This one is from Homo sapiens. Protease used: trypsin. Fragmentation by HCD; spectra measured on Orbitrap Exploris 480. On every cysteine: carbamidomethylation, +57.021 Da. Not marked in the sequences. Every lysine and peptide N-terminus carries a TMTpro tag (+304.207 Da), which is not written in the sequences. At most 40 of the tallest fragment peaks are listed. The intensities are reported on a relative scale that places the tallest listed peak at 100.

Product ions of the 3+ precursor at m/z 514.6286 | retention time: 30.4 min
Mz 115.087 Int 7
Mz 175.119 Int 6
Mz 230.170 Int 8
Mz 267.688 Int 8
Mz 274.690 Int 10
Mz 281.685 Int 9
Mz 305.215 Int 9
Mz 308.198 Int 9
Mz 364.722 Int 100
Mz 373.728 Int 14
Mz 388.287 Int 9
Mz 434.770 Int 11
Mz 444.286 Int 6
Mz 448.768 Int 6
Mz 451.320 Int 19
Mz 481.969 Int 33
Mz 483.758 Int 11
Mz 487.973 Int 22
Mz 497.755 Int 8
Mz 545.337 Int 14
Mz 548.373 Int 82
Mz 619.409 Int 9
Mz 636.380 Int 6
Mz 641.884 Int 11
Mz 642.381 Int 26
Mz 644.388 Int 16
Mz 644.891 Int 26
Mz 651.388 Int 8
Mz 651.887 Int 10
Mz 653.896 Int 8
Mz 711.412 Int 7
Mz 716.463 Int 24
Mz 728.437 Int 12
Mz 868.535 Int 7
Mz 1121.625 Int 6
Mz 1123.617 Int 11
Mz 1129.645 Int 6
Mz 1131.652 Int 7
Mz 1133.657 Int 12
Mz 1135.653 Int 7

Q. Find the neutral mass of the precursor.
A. Result 1540.864 Da; calc: (m/z − 1.00728) × 3.

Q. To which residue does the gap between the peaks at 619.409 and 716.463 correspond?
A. The gap amounts to 97.054; the matching residue is proline (P) at residue mass 97.053.

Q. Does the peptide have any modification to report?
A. Yes, the peptide is modified: phosphorylation on S4.

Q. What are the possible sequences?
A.
#1 RTPS[+79.9663]PAPK | 99%

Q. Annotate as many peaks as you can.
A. 274.690 y(2)^2+; 281.685 b(2)^2+; 305.215 cleaved tag; 364.722 b(4)-H3PO4^2+; 448.768 b(6)-H3PO4^2+; 451.320 y(1); 481.969 parent-H3PO4^3+; 497.755 b(6)^2+; 545.337 b(2)-NH3; 548.373 y(2); 619.409 y(3); 716.463 y(4); 728.437 b(4)-H3PO4

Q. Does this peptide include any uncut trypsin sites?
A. 1 missed, following R1.